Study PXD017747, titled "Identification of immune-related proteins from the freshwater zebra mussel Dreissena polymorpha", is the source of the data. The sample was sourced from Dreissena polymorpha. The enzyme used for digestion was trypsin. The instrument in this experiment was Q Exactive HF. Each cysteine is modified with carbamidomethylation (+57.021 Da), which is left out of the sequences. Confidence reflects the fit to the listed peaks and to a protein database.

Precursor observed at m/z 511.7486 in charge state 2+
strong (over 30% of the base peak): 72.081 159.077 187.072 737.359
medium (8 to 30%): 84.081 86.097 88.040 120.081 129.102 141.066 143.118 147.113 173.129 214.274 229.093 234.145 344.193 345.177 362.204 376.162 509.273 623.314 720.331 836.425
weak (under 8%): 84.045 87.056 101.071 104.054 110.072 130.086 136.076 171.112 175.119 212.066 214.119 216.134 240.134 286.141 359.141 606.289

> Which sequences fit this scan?
DAVNNFQSK - 99%

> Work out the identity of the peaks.
72.08 -> immonium V; 84.05 -> immonium Q-NH3; 84.08 -> immonium K-NH3; 87.06 -> immonium N; 88.04 -> a1; 101.07 -> immonium Q; 120.08 -> immonium F; 129.10 -> y1-H2O; 130.09 -> y1-NH3; 143.12 -> int AV-CO; 147.11 -> y1; 159.08 -> a2; 171.11 -> int AV; 187.07 -> b2; 214.12 -> int VN; 216.13 -> y2-H2O; 229.09 -> int NN; 234.15 -> y2; 286.14 -> b3; 344.19 -> y3-H2O; 345.18 -> y3-NH3; 362.20 -> y3; 376.16 -> int NNF; 509.27 -> y4; 606.29 -> y5-NH3; 623.31 -> y5; 720.33 -> y6-NH3; 737.36 -> y6; 836.43 -> y7

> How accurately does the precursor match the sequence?
Referenced to the computed m/z of 511.7487, the error is -0.2 ppm.

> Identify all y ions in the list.
y1, y2, y3, y4, y5, y6 and y7.

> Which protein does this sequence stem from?
Apple domain-containing protein (DPMN_077592, A0A9D3YQX1), residues 136 to 144; the same sequence is also encoded elsewhere (other genes: 1).

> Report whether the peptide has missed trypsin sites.
No missed cleavages.